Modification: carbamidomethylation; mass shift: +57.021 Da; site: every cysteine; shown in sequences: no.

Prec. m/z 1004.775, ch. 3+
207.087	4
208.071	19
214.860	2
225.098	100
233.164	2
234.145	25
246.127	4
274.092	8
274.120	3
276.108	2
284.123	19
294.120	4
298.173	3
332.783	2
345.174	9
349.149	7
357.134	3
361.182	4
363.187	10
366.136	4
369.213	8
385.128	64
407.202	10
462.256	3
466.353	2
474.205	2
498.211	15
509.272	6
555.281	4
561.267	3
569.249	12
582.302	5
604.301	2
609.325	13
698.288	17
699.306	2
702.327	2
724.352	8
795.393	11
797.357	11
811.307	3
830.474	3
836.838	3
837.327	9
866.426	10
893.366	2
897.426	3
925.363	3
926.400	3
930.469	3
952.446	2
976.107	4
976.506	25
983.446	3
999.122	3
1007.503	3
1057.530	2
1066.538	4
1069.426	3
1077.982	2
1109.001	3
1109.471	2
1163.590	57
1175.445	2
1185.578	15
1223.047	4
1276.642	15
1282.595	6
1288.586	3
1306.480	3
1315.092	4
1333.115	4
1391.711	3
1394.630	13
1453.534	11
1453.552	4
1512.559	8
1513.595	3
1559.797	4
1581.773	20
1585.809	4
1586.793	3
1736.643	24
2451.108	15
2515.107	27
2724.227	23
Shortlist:
1. SHCIAEVENDEM[+15.9949]PADLPSLAADFVESK with a sodium ion in place of a proton (+21.982 Da) (unlocalised) 90%
Explained peaks: b2 = 225.098 | b3 = 385.128 | y11 = 1163.590 | y23 = 2515.107 | y2 = 234.145 | b15 = 1736.643 | y25-CH4SO = 2724.227 | PAD internal = 284.123 | b6 = 698.288 | b4 = 498.211 | y23-CH4SO = 2451.108 | y25^2 = 1394.630 | y5 = 609.325 | b5 = 569.249 | b12 = 1453.534 | b7 = 797.357 | y7 = 795.393 | y8 = 866.426 | y3 = 363.187 | y3-H2O = 345.174 | PSLA internal = 369.213 | y6 = 724.352 | y11^2 = 582.302 | y15 = 1559.797 | y10 = 1066.538 | CI-CO internal = 246.127 | b2-H2O = 207.087 | b16^2 = 925.363 | y4 = 462.256 | precursor-CH4SO^3 = 983.446 | b11 = 1306.480 | y13 = 1391.711 | b14^2 = 811.307 | b8 = 926.400 | CI internal = 274.120 | LPS internal = 298.173 | a3 = 357.134 | b20^2 = 1109.471

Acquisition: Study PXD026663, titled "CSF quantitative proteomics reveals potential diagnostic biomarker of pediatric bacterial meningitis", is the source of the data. Species: Homo sapiens. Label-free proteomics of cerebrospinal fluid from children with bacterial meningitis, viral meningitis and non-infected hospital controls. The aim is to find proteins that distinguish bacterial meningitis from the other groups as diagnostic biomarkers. Experimental condition: material: cerebrospinal fluid. Digestion was done with trypsin. Data acquired on Q Exactive. Processing: isotope clusters collapsed and converted to charge 1; other peaks left as measured.